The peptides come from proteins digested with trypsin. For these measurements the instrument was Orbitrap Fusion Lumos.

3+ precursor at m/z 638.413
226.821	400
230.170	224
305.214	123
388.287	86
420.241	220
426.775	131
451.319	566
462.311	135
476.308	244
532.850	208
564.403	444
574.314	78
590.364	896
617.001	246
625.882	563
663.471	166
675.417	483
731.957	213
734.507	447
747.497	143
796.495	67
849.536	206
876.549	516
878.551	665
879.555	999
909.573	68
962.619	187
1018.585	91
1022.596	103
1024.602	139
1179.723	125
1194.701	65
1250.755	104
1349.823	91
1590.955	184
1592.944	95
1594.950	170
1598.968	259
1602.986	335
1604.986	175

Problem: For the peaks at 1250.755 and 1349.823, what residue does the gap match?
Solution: The interval measures 99.068 and matches valine (V), residue mass 99.068.

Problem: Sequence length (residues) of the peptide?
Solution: A total of 9 residues.

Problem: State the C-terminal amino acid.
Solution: Lysine, K.

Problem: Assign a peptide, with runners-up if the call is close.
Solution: [+304.2071]-DK[+304.2071]VLDAVLK[+304.2071]
P(correct): 99%

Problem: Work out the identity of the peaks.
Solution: tag ion 305.214 | b1+ 420.241 | b2++ 426.775 | y1+ 451.319 | b3++ 476.308 | b4++ 532.850 | y2+ 564.403 | b5++ 590.364 | b6++ 625.882 | y3+ 663.471 | b7++ 675.417 | b8++ 731.957 | y4+ 734.507 | y8++ 747.497 | y5+ 849.536 | y6+ 962.619 | b5+ 1179.723 | b6+ 1250.755 | b7+ 1349.823

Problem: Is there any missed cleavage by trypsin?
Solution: After K2; 1 in total.

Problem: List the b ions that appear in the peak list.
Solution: b1, b2, b3, b4, b5, b6, b7 and b8.

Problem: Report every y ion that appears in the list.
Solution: y1, y2, y3, y4, y5, y6 and y8.

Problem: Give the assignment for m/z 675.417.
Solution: The signal at m/z 675.417 corresponds to b7++, namely the first 7 residues (DKVLDAV), charge 2+.